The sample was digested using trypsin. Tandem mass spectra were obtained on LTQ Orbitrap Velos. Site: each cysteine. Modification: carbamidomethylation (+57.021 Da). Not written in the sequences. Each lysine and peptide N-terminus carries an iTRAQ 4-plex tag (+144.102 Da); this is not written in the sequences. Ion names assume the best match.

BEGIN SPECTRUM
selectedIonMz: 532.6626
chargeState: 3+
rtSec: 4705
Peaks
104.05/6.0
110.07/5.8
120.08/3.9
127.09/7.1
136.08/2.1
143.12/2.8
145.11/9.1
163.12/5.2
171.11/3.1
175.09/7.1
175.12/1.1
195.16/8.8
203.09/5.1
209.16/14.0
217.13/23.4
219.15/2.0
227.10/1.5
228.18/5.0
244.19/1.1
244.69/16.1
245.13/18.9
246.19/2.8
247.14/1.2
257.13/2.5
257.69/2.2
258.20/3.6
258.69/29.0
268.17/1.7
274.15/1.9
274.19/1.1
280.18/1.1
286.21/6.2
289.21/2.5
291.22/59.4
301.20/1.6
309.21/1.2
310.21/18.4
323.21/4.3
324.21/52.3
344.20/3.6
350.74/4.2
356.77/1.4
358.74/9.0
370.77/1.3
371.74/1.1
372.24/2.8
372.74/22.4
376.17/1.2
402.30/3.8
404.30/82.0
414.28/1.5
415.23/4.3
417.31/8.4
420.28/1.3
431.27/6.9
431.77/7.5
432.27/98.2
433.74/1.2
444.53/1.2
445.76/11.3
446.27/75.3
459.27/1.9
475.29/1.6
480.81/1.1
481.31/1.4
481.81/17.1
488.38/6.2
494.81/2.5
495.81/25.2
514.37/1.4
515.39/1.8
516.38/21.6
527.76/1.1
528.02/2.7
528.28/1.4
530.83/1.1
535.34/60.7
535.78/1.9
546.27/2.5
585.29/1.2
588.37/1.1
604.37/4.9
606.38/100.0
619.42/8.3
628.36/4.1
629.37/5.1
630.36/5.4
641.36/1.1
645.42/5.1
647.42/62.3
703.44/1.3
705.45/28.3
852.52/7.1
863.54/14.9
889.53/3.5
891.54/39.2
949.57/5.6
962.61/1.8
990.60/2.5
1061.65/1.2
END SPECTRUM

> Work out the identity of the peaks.
y1 +K 291.22 | y2 +I 404.30 | y3 +M 535.34 | y3^2+ 268.17 | y4 +A 606.38 | y5 +V 705.45 | y6 +F 852.52 | y7 +P 949.57 | y7^2+ 475.29 | b1 +K 417.31 | b1^2+ 209.16 | b2 +V 516.38 | b2^2+ 258.69 | b3 +M 647.42 | b3^2+ 324.21 | b4^2+ +P 372.74 | b5 +F 891.54 | b5^2+ 446.27 | b6 +V 990.60 | b6^2+ 495.81 | b7 +A 1061.65 | y1-NH3 274.19 | y4-H2O 588.37 | a2 488.38 | a3 619.42 | a5 863.54 | a6 962.61 | int(VA-CO) 143.12 | int(VA) 171.11 | int(AM-CO) 175.09 | int(AM) 203.09 | int(PF-CO) 217.13 | int(FV-CO) 219.15 | int(PF) 245.13 | int(FV) 247.14 | int(PFV) 344.20 | int(MPF) 376.17 | int(PFVA) 415.23 | int(PFVAM) 546.27 | immonium M 104.05 | immonium F 120.08 | cleaved tag 145.11

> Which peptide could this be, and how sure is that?
KVMPFVAMIK - confident, 99%

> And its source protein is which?
Leucine--tRNA ligase, cytoplasmic (LARS1, Q9P2J5), residues 988 to 997.